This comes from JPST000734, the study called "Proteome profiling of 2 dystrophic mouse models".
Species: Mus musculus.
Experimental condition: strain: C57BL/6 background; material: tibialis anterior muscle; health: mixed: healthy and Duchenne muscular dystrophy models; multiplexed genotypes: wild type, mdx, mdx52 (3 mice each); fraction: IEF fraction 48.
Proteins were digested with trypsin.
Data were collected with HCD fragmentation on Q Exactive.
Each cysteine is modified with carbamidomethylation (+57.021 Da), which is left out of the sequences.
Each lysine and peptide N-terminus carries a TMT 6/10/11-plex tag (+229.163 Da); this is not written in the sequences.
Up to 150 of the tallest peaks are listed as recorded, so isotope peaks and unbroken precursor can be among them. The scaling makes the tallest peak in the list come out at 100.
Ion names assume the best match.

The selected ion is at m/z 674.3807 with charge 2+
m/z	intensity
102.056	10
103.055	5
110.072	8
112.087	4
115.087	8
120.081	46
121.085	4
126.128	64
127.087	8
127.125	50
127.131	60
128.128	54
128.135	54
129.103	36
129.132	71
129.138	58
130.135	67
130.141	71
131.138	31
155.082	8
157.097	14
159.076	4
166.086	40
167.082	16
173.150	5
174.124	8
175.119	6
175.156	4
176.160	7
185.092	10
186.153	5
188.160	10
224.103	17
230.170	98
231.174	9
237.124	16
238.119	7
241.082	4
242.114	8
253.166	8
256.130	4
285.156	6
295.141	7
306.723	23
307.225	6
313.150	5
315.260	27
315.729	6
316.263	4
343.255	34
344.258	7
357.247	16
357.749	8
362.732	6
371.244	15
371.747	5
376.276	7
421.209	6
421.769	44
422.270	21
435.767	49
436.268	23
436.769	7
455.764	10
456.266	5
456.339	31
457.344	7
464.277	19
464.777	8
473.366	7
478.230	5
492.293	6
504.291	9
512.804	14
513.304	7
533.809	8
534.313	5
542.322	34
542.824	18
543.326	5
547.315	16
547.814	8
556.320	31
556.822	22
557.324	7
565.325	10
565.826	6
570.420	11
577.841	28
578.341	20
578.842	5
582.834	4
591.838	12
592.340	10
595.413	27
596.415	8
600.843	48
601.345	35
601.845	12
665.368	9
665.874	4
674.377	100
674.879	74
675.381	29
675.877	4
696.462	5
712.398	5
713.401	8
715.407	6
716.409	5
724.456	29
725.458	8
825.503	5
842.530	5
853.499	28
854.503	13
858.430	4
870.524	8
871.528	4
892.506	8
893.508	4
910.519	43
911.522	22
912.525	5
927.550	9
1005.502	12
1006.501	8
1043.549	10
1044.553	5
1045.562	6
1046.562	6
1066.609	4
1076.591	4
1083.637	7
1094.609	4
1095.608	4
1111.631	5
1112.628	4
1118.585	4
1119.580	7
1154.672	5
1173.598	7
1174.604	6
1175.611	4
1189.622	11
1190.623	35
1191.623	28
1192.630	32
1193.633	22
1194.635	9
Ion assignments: 166.09 y1 +F, 237.12 y2 +A, 421.21 y4 +PS, 478.23 y5 +G, 1005.50 y9, 343.26 b1 +I, 456.34 b2 +L, 870.52 b5 +REE, 435.77 b5++, 927.55 b6 +G, 464.28 b6++, 512.80 b7++ +P, 1111.63 b8 +S, 556.32 b8++, 591.84 b9++ +A, 595.41 b3-NH3, 724.46 b4-NH3, 853.50 b5-NH3, 910.52 b6-NH3, 455.76 b6-NH3++, 504.29 b7-NH3++, 1094.61 b8-NH3, 547.32 b8-H2O++, 582.83 b9-H2O++, 315.26 a1, 842.53 a5, 1083.64 a8, 665.37 precursor-H2O++, 674.38 precursor++, 127.09 internal GP-CO, 155.08 internal GP, 157.10 internal PS-CO, 159.08 internal SA, 167.08 internal PS-H2O, 185.09 internal PS, 224.10 internal GPS-H2O, 238.12 internal PSA-H2O, 242.11 internal GPS, 256.13 internal PSA, 313.15 internal GPSA, 102.06 E immonium, 112.09 R-NH3 immonium, 120.08 F immonium, 230.17 tag ion, 126.13 reporter ion, 127.13 reporter ion, 127.13 reporter ion, 128.13 reporter ion, 128.14 reporter ion, 129.13 reporter ion, 129.14 reporter ion, 130.14 reporter ion, 130.14 reporter ion, 131.14 reporter ion, 121.09 F immonium isotope, 231.17 tag ion isotope, 316.26 a1 isotope, 344.26 b1 isotope, 436.27 b5++ isotope, 436.77 b5++ 2nd isotope, 456.27 b6-NH3++ isotope, 457.34 b2 isotope, 464.78 b6++ isotope, 513.30 b7++ isotope, 547.81 b8-H2O++ isotope, 556.82 b8++ isotope, 557.32 b8++ 2nd isotope, 592.34 b9++ isotope, 596.42 b3-NH3 isotope, 665.87 precursor-H2O++ isotope, 674.88 precursor++ isotope, 675.38 precursor++ 2nd isotope, 675.88 precursor++ 3rd isotope, 725.46 b4-NH3 isotope, 854.50 b5-NH3 isotope, 871.53 b5 isotope, 911.52 b6-NH3 isotope, 912.53 b6-NH3 2nd isotope, 1006.50 y9 isotope, 1095.61 b8-NH3 isotope, 1112.63 b8 isotope
Call: ILREEGPSAF
Estimated probability: 0.99
Other possibilities: none found
PTMs: only the fixed ones; Molecular formula: C58[13C]4H99N14[15N]O18; Calculated monoisotopic mass: 1346.7397 Da; Error: +5.3 ppm; Share of listed intensity explained: 69%; Measured neutral mass: 1346.747 Da